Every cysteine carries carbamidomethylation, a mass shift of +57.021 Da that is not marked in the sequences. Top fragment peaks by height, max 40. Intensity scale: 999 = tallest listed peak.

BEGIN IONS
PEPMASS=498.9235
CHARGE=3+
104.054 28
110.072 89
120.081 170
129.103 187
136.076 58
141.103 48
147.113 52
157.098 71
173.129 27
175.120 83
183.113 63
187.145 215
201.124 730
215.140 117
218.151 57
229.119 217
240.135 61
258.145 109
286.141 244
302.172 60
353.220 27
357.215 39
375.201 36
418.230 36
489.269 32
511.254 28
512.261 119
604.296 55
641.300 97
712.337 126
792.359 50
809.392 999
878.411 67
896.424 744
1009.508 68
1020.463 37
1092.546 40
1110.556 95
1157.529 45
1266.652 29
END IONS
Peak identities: 809.392 = y7, 896.424 = y8, 201.124 = a2, 286.141 = b3, 229.119 = b2, 187.145 = internal TL-CO, 129.103 = internal GV-CO, 712.337 = y6, 512.261 = y4, 215.140 = internal TL, 258.145 = a3, 641.300 = y5, 1110.556 = y10, 110.072 = imm(H), 175.120 = y1, 157.098 = internal GV, 1009.508 = y9, 878.411 = y8-H2O, 302.172 = internal TLS, 792.359 = y7-NH3, 1092.546 = y10-H2O, 375.201 = y3, 1266.652 = y12
Assignment: DLGVTLSPAEHAER, very high, 99%
Modified residues: none
Mass error: +0.8 ppm
Matched intensity: 84%
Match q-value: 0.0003
Source protein: Orotidine 5'-phosphate decarboxylase (pyrF, A0A157BHI2)
Location: 171-184
Protein's organism: Enterobacter cloacae
Residues the ladder does not order: D1-L2, A12-E13

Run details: The sample was taken from Enterobacter cloacae. The sample: strain: ATCC 23355; material: cell lysate; extract: streptavidin enrichment of click-labelled proteins. Protein cleavage by trypsin. The measurements were made on Q Exactive Plus. Where isotope peaks gave a fragment's charge, it was converted to its singly charged m/z.